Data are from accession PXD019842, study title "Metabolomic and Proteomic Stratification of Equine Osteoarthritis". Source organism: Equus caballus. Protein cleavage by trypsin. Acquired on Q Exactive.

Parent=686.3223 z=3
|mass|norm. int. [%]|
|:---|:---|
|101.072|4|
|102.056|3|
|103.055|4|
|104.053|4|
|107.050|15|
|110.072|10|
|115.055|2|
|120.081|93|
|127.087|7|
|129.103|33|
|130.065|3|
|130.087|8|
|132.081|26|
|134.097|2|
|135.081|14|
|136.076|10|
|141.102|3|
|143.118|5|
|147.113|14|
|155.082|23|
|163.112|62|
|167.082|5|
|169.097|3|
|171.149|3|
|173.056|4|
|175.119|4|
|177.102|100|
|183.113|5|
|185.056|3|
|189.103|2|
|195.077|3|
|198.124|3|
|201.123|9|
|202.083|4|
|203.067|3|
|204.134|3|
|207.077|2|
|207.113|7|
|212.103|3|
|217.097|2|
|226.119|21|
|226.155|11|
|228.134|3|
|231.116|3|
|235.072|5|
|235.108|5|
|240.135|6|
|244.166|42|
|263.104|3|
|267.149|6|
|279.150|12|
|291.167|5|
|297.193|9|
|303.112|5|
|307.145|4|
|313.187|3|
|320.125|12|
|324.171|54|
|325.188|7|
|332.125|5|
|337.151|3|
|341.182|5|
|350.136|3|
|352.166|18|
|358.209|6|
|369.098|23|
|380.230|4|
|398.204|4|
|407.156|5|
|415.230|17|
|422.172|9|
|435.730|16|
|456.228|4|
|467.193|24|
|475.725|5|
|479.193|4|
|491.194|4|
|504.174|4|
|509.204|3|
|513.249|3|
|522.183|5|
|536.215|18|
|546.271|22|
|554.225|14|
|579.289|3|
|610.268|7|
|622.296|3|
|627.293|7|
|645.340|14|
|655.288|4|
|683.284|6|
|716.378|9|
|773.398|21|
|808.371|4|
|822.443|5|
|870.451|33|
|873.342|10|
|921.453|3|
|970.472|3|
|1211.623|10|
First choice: [Carbamidomethyl]-FFDSFGDLSNPGAVMGNPK 75% / none of these 25%
Precursor neutral mass: 2055.945 Da
Ion assignments:
* 104.053 = imm(M)
* 120.081 = imm(F)
* 127.087 = int PG-CO
* 129.103 = y1-H2O
* 130.087 = y1-NH3
* 147.113 = y1
* 155.082 = int PG
* 173.056 = int GD
* 177.102 = a1
* 183.113 = int LS-H2O
* 185.056 = int DS-H2O
* 201.123 = int LS
* 202.083 = int SN
* 203.067 = int DS
* 207.113 = int SF-CO
* 212.103 = int NP
* 217.097 = int SF-H2O
* 226.119 = int PGA
* 226.155 = y2-H2O
* 228.134 = int GAV
* 231.116 = int VM
* 235.108 = int SF
* 244.166 = y2
* 263.104 = int FD
* 303.112 = int MGN
* 320.125 = int FGD
* 324.171 = a2
* 325.188 = int PGAV
* 332.125 = int FDS-H2O
* 341.182 = y3-NH3
* 350.136 = int FDS
* 352.166 = b2
* 358.209 = y3
* 398.204 = y4-NH3
* 407.156 = int DSFG
* 415.230 = y4
* 435.730 = y9²⁺
* 456.228 = int PGAVM
* 467.193 = b3
* 513.249 = int PGAVMG
* 536.215 = b4-H2O
* 546.271 = y5
* 554.225 = b4
* 645.340 = y6
* 683.284 = b5-H2O
* 716.378 = y7
* 773.398 = y8
* 870.451 = y9
* 873.342 = b7